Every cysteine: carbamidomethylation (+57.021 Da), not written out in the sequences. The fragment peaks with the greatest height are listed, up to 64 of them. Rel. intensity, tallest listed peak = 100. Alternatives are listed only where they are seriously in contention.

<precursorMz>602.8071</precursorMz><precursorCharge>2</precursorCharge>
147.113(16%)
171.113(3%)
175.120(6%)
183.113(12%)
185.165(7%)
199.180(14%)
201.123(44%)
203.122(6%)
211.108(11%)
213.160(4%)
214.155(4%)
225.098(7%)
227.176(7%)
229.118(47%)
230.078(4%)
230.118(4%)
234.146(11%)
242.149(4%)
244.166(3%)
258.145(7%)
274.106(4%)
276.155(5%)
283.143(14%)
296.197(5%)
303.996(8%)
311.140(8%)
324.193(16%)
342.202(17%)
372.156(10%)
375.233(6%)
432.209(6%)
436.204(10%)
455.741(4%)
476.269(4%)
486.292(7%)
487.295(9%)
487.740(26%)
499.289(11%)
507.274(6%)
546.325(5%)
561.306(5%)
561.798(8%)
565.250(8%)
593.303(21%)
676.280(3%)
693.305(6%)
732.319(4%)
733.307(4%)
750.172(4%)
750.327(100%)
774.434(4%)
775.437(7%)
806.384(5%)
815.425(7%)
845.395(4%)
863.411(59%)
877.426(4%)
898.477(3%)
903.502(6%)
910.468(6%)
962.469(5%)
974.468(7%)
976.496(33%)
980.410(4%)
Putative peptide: EVILGQESDSK
Est. probability: 99%
Modified residues: none
Bonds covered: 8 of 10
Source protein: TBC1 domain family member 23 (TBC1D23, A0AAA9SG84)
Protein positions: 308-318
Observed mass: 1203.600 Da
Residues whose order the peaks leave open: E1-V2, S8-D9
Peak annotations:
147.113(16%) (y1)
171.113(3%) (int(LG))
175.120(6%) (?)
183.113(12%) (?)
185.165(7%) (int(VI-28))
199.180(14%) (int(IL-28))
201.123(44%) (a2)
203.122(6%) (?)
211.108(11%) (b2-18)
213.160(4%) (int(VI))
214.155(4%) (?)
225.098(7%) (?)
227.176(7%) (int(IL))
229.118(47%) (b2)
230.078(4%) (?)
230.118(4%) (?)
234.146(11%) (y2)
242.149(4%) (?)
244.166(3%) (?)
258.145(7%) (?)
274.106(4%) (?)
276.155(5%) (?)
283.143(14%) (?)
296.197(5%) (?)
303.996(8%) (?)
311.140(8%) (?)
324.193(16%) (b3-18)
342.202(17%) (b3)
372.156(10%) (?)
375.233(6%) (?)
432.209(6%) (y8^2)
436.204(10%) (y4)
455.741(4%) (?)
476.269(4%) (?)
486.292(7%) (?)
487.295(9%) (?)
487.740(26%) (?)
499.289(11%) (?)
507.274(6%) (?)
546.325(5%) (?)
561.306(5%) (?)
561.798(8%) (?)
565.250(8%) (y5)
593.303(21%) (?)
676.280(3%) (y6-17)
693.305(6%) (y6)
732.319(4%) (y7-18)
733.307(4%) (y7-17)
750.172(4%) (?)
750.327(100%) (y7)
774.434(4%) (?)
775.437(7%) (?)
806.384(5%) (?)
815.425(7%) (?)
845.395(4%) (y8-18)
863.411(59%) (y8)
877.426(4%) (?)
898.477(3%) (?)
903.502(6%) (?)
910.468(6%) (?)
962.469(5%) (?)
974.468(7%) (?)
976.496(33%) (y9)
980.410(4%) (?)

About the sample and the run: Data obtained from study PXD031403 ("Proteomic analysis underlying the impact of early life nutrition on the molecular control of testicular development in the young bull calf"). Taxon: Bos taurus. The sample: material: testes parenchyma. Peptides were generated by digestion with trypsin. Acquisition: HCD on Q Exactive.